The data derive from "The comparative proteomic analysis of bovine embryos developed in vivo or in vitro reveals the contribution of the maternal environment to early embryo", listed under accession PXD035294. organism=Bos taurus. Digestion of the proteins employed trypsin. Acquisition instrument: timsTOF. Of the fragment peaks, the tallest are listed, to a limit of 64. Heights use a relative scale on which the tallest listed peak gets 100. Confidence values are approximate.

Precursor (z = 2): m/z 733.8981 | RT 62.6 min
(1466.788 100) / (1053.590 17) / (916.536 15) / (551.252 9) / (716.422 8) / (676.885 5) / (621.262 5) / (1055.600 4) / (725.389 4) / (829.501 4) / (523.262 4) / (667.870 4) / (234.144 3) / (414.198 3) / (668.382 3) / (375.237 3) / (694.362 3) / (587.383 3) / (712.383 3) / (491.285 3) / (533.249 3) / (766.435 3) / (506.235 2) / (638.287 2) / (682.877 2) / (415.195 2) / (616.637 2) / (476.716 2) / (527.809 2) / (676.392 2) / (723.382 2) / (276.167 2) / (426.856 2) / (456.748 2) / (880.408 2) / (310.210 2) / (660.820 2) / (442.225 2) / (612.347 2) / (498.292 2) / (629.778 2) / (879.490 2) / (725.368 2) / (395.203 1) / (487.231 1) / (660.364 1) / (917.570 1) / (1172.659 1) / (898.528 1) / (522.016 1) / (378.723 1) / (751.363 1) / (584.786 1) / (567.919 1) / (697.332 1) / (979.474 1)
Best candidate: DQGIHSLEVLVTR
Probability correct: 99%
Calculated mass: 1465.7889 Da
Precursor error: -4.9 ppm
Matched intensity: 73%
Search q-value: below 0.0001
Protein match: Mitochondrial disaggregase (CLPB, Q5E9N5)
Precursor neutral mass: 1465.782 Da
Order not shown by the fragments: G3-I4, T12-R13
Fragment assignments: [(1466.788, "prec"), (1053.590, "y(9)"), (916.536, "y(8)"), (551.252, "b(5)"), (716.422, "y(6)"), (621.262, "b(6)-NH3"), (725.389, "prec-NH3^2+"), (829.501, "y(7)"), (667.870, "y(12)-NH3^2+"), (414.198, "b(4)"), (375.237, "y(3)"), (587.383, "y(5)"), (533.249, "b(5)-H2O"), (638.287, "b(6)"), (676.392, "y(12)^2+"), (276.167, "y(2)"), (880.408, "b(8)"), (612.347, "y(11)^2+"), (395.203, "int(GIHS)"), (898.528, "y(8)-H2O"), (751.363, "b(7)"), (979.474, "b(9)")]